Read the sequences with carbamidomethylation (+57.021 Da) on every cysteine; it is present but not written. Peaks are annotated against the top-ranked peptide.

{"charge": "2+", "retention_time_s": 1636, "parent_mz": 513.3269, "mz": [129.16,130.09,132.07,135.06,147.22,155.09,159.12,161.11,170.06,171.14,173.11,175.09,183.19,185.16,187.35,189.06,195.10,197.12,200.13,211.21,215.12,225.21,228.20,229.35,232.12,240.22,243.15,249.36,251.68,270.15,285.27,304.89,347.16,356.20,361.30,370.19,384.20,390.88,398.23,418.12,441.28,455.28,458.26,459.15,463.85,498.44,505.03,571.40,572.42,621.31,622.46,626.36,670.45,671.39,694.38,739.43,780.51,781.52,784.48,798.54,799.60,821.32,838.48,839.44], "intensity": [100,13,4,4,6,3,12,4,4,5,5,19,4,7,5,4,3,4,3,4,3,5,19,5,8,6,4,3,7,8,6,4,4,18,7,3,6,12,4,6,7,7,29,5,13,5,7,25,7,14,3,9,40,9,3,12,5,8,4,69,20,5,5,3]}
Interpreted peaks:
y1	175.09
y3	361.30
y4	458.26
y5	571.40
y6	670.45
y7	798.54
y8(2+)	463.85
b2	228.20
b3	356.20
b4	455.28
y4-NH3	441.28
y7-H2O	780.51
y7-NH3	781.52
y7-H2O(2+)	390.88
b2-NH3	211.21
a2	200.13
y4+i	459.15
y5+i	572.42
y6+i	671.39
y7+i	799.60
Rank 1: VKQVLPSVR
Confidence in the match: 99%
Chemical formula: C46H84N14O12
Error: -0.1 ppm
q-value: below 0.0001
Observed mass: 1024.639 Da
Residues the ladder does not order: S7-V8

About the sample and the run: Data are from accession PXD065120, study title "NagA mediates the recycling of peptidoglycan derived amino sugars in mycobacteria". Organism(s): Mycolicibacterium smegmatis. Whole-cell proteomics of Mycobacterium smegmatis wild type and a nagA deletion mutant grown in 7H9 medium to mid-exponential phase. The study asks how loss of the GlcNAc-6-P deacetylase NagA changes cell wall related protein abundance. Sample details: material: whole cells; medium: Middlebrook 7H9; time: mid-exponential phase (OD600 0.8); genotype: wild type. For digestion, trypsin was used. The instrument in this experiment was Orbitrap Fusion. MS2 resolution: low (0.5 m/z tolerance).